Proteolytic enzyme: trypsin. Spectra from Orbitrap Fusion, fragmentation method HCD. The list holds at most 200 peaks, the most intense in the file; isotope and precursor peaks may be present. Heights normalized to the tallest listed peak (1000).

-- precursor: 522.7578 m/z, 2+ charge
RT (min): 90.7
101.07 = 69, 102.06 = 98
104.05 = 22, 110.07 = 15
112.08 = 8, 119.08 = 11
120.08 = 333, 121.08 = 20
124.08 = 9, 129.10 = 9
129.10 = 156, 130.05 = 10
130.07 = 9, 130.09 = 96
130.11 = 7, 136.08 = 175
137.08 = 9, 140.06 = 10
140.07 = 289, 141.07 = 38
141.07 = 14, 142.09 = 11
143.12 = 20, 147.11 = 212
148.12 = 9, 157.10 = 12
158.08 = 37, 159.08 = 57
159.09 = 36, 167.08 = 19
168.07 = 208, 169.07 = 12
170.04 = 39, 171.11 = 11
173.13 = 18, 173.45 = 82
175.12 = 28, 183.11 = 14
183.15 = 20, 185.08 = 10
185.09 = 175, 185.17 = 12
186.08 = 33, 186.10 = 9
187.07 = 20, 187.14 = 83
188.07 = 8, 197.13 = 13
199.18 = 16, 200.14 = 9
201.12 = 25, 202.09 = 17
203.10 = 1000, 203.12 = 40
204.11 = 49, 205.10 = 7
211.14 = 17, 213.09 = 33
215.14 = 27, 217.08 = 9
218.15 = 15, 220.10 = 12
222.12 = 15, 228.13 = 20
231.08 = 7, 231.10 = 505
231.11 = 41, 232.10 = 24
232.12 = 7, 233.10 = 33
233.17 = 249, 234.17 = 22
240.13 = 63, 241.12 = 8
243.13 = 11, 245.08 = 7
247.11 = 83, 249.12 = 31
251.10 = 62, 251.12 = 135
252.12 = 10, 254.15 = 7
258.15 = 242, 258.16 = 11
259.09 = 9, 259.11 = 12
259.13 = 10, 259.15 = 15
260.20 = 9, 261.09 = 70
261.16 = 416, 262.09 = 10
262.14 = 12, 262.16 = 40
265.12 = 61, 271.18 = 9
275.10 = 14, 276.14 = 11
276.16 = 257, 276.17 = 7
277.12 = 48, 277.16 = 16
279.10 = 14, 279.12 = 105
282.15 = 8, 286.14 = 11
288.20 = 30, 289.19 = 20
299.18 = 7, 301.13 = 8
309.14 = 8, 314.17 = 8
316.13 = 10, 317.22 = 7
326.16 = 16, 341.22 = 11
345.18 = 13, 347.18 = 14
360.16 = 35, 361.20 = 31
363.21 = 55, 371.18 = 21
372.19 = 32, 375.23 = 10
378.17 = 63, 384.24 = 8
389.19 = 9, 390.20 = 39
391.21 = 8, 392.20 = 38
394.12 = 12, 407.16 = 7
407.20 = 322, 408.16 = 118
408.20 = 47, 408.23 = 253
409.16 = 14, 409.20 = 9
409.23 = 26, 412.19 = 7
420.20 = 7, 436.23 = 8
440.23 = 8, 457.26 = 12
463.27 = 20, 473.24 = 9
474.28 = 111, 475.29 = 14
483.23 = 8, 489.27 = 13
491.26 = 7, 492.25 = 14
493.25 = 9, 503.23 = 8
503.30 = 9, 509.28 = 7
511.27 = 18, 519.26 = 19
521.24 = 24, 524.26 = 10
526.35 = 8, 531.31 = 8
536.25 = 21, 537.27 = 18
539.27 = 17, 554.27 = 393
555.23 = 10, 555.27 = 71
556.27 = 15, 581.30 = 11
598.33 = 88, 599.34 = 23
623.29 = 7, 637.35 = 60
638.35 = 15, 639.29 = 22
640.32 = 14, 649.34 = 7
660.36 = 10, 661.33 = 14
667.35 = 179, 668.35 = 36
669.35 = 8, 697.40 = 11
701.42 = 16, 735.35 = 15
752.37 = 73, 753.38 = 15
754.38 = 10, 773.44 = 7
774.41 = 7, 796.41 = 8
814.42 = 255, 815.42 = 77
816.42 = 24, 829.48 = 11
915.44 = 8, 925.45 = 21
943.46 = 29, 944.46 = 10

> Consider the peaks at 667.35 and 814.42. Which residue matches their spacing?
The peaks are 147.07 apart, matching phenylalanine (F) with residue mass 147.07.

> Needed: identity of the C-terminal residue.
Residue: lysine (K).

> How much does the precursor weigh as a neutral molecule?
Subtract 1.00728 from the m/z and multiply the result by 2: 1043.501 Da.

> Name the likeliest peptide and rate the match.
TEFLFMEK
Reliability: firm, 99%
Alternatives: none in contention

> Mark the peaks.
imm. E (102.06) | imm. M (104.05) | imm. F (120.08) | imm. F 13C (121.08) | y1-H2O (129.10) | y1-NH3 (130.09) | y1 (147.11) | y1 13C (148.12) | a2 (203.10) | a2 13C (204.11) | b2-H2O (213.09) | b2 (231.10) | b2 13C (232.10) | internal ME-CO (233.10) | internal FL-CO (233.17) | internal FL-CO 13C (234.17) | internal EF-CO (249.12) | internal FM-CO (251.12) | internal FM-CO 13C (252.12) | y2-H2O (258.15) | internal EF-H2O (259.11) | y2-NH3 (259.13) | internal ME (261.09) | internal FL (261.16) | internal ME 13C (262.09) | internal FL 13C (262.16) | y2 (276.16) | internal EF (277.12) | y2 13C (277.16) | internal FM (279.12) | b3-H2O (360.16) | internal EFL-H2O (372.19) | b3 (378.17) | y3-H2O (389.19) | internal EFL (390.20) | internal EFL 13C (391.21) | internal LFM (392.20) | y3 (407.20) | internal FME (408.16) | y3 13C (408.20) | internal FLF (408.23) | internal FME 13C (409.16) | internal FLF 13C (409.23) | b4-H2O (473.24) | internal LFME (521.24) | y4-H2O (536.25) | internal EFLF (537.27) | internal FLFM (539.27) | y4 (554.27) | y4 13C (555.27) | y5-H2O (649.34) | y5 (667.35) | y5 13C (668.35) | y6-H2O (796.41) | y6 (814.42) | y6 13C (815.42) | y6 13C2 (816.42) | y7-H2O (925.45) | y7 (943.46) | y7 13C (944.46)

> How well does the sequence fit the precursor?
Referenced to the computed m/z of 522.7572, the error is +1.2 ppm.

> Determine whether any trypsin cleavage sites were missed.
Zero.

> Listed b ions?
b2 and b3.

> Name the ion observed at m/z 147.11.
The signal at m/z 147.11 corresponds to y1, namely the last residue (K), charge 1+.